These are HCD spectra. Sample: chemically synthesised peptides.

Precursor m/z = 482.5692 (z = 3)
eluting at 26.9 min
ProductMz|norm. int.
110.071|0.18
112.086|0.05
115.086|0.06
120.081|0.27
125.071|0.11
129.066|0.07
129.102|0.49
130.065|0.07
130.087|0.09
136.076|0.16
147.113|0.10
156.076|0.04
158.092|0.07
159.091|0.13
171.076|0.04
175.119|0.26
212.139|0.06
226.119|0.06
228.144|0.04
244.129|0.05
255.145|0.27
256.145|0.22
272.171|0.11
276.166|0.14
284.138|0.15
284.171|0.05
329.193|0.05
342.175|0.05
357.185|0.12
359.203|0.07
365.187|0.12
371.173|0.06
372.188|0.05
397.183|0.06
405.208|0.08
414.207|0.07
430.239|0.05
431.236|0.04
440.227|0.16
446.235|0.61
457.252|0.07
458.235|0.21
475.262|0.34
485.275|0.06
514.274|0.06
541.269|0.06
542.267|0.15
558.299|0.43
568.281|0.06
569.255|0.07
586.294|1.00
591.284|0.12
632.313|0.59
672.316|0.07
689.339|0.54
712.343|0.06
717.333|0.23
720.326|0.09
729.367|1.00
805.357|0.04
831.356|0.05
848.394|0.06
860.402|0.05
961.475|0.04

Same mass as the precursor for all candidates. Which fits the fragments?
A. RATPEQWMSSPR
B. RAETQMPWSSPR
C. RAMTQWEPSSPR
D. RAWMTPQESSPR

Answer: B (RAETQMPWSSPR). Matches among the b and y ions: 7 for A, 13 for B, 5 for C and 6 for D.

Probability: 99%
Peaks accounted for:
112.086,immonium R-17
158.092,y1-17
159.091,immonium W
175.119,y1
228.144,b2
255.145,y2-17
256.145,PW-28 internal
272.171,y2
284.138,PW internal
329.193,a3
342.175,y3-17
357.185,b3
359.203,y3
365.187,y6(2+)
371.173,PWS internal
430.239,a4
440.227,b4-18
446.235,y4
458.235,b4
558.299,a5
568.281,b5-18
586.294,b5
632.313,y5
689.339,a6
712.343,y6-17
717.333,b6
729.367,y6
860.402,y7